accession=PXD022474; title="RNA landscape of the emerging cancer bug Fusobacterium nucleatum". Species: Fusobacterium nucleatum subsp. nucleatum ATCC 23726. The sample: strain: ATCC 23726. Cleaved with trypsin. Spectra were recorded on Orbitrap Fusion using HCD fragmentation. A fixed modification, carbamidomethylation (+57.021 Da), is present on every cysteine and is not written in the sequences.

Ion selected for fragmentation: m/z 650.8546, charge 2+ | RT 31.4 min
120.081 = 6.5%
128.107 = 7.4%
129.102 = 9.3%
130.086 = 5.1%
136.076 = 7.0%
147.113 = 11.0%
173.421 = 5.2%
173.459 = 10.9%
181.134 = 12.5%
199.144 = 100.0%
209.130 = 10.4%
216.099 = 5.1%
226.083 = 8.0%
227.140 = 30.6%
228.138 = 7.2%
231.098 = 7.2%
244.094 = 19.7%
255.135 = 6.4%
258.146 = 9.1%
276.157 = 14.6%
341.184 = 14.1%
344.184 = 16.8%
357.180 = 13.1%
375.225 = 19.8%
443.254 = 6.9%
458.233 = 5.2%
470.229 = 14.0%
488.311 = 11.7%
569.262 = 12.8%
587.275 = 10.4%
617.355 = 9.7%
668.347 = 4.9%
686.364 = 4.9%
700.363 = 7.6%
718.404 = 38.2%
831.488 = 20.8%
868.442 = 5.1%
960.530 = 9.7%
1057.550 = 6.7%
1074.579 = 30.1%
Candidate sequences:
  [Acetyl]-AINEITEIVEK | 0.45
  [Acetyl]-ALNEITEIVEK | 0.45
The I/L forms fit the peaks equally well.
Neutral mass: 1299.695 Da
Peak labels, assuming the first:
y1-H2O: 129.102
y1-NH3: 130.086
y1: 147.113
a2: 199.144
b2-H2O: 209.130
internal-NE-CO: 216.099
internal-NE-H2O: 226.083
b2: 227.140
internal-TE: 231.098
internal-NE: 244.094
y2-H2O: 258.146
y2: 276.157
b3: 341.184
internal-EIT: 344.184
internal-INE: 357.180
y3: 375.225
internal-TEIV: 443.254
b4: 470.229
y4: 488.311
y5: 617.355
y6: 718.404
y7: 831.488
y8: 960.530
y9-NH3: 1057.550
y9: 1074.579